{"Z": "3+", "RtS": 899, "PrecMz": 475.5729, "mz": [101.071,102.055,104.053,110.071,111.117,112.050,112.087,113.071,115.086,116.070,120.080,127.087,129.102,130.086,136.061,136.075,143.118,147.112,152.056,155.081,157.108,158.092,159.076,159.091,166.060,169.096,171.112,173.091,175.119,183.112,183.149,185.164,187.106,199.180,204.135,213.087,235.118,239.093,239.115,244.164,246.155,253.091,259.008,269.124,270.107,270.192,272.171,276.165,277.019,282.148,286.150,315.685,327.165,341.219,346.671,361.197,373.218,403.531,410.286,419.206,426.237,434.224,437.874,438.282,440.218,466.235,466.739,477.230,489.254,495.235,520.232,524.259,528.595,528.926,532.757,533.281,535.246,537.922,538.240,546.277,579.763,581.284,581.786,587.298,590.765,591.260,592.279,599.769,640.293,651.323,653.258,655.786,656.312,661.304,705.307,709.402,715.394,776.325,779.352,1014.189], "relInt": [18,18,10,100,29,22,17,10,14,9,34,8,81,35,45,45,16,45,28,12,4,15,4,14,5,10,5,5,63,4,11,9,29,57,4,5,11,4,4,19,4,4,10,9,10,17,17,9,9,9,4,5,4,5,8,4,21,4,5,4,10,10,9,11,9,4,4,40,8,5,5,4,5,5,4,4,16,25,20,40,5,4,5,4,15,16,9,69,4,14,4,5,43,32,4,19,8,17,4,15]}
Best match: LIERHDDGGAWR, very high
PTMs: none | Molecular formula: C61H93N21O19 | Theoretical neutral mass: 1423.6957 Da | Precursor mass error: +0.8 ppm | Intensity explained: 36% | Backbone bonds with an ion: 9 of 11 | Protein's organism: Caulobacter vibrioides | Precursor neutral mass: 1423.697 Da | Order taken from the database: R4-H5, G9-A10
What each peak is:
102.055: E immonium
110.071: H immonium
112.087: R-NH3 immonium
157.108: y1-H2O
158.092: y1-NH3
159.091: W immonium
175.119: y1
199.180: a2
361.197: y2
437.874: y11+++
440.218: b7++
489.254: y4
532.757: b10++
535.246: y9++
546.277: y5
590.765: y10-H2O++
591.260: y10-NH3++
599.769: y10++
656.312: y11++
661.304: y6
776.325: y7

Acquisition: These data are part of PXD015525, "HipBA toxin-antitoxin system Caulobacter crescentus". Organism of origin: Caulobacter vibrioides NA1000. Sample details: strain: NA1000; material: cells; genotype: wild type; time: exponential phase; medium: PYE; extract: SCX fraction, IMAC phosphopeptide enrichment. Digestion protease: trypsin. Instrument: Q Exactive; fragmentation: HCD.